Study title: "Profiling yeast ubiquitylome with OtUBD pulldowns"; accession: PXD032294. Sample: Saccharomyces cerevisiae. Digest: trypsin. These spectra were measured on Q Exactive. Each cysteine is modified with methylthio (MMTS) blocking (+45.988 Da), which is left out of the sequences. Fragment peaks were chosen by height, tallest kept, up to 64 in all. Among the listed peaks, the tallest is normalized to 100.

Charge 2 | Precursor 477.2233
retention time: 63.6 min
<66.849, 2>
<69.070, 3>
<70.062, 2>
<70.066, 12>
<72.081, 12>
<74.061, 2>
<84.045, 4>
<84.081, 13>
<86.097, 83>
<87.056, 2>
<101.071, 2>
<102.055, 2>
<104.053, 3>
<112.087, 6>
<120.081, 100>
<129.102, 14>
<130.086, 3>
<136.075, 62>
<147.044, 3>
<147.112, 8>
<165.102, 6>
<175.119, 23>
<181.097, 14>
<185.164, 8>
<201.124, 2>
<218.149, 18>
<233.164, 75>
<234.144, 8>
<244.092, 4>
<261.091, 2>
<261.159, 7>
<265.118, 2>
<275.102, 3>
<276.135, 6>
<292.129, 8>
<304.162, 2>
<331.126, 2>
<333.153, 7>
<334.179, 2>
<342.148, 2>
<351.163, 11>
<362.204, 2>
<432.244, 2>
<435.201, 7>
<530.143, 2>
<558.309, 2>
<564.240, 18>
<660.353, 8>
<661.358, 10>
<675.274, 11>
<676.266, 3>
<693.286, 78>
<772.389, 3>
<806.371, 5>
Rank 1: FIEEMER, secure
Modified residues: none | Chemical formula: C41H64N10O14S | Backbone bonds with an ion: 6 of 6 | Observed mass: 952.432 Da | Residues the ladder does not order: none
Annotation:
- imm E-18, 84.045
- imm L/I, 86.097
- imm E, 102.055
- imm M, 104.053
- imm R-17, 112.087
- imm F, 120.081
- y1, 175.119
- a2, 233.164
- int(EM), 261.091
- b2, 261.159
- y2, 304.162
- a3, 362.204
- y3, 435.201
- y4, 564.240
- y5-18, 675.274
- y5, 693.286
- y6, 806.371